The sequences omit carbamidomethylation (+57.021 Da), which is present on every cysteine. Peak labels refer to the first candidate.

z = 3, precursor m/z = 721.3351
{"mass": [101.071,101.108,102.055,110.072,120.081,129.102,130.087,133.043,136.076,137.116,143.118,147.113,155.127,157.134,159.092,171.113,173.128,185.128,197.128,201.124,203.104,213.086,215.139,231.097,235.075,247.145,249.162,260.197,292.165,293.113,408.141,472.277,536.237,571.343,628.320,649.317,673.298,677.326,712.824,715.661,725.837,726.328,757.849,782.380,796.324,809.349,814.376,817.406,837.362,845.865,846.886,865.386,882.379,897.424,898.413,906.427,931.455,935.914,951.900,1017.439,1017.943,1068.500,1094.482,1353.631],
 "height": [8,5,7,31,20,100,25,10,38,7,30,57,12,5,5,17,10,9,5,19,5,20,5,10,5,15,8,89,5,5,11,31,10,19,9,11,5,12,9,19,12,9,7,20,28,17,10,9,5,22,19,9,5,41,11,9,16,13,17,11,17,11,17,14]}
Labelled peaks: 101.108 (a1); 102.055 (E immonium); 110.072 (H immonium); 129.102 (y1-H2O); 130.087 (y1-NH3); 133.043 (C(cam) immonium); 136.076 (Y immonium); 147.113 (y1); 197.128 (internal VP); 213.086 (internal PN(deam)); 260.197 (y2); 292.165 (b2); 293.113 (internal YE); 408.141 (internal YED); 472.277 (y4); 536.237 (b4); 571.343 (y5); 649.317 (b5); 673.298 (b11 2+); 677.326 (y12 2+); 715.661 (precursor-NH3 3+); 796.324 (b13 2+); 809.349 (b6); 817.406 (y7); 845.865 (b14 2+); 931.455 (y8); 935.914 (y16 2+); 951.900 (b16 2+); 1017.439 (y17 2+); 1017.943 (y17 2+ 13C); 1068.500 (y9); 1094.482 (b9); 1353.631 (y12)
Sequence: KYEDICPSTHNMDVPN(deam)IK (prob. 0.99)
Molecular formula: C92H144N24O32S2 | Theoretical neutral mass: 2160.9820 Da | Intensity explained: 66% | Backbone bonds with an ion: 12 of 17 | Order not fixed by the main ion series: E3-D4, P7-T9, M12-D13, P15-N16

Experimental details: The sample comes from Homo sapiens. Conditions of this sample: material: formalin-fixed paraffin-embedded tumor tissue; clinical group: diffuse large B-cell lymphoma; mixed: patient tumor and super-SILAC cell line standard; extract: tryptic peptides, strong anion exchange fractionation. Protease: trypsin. Ion dissociation was performed by HCD.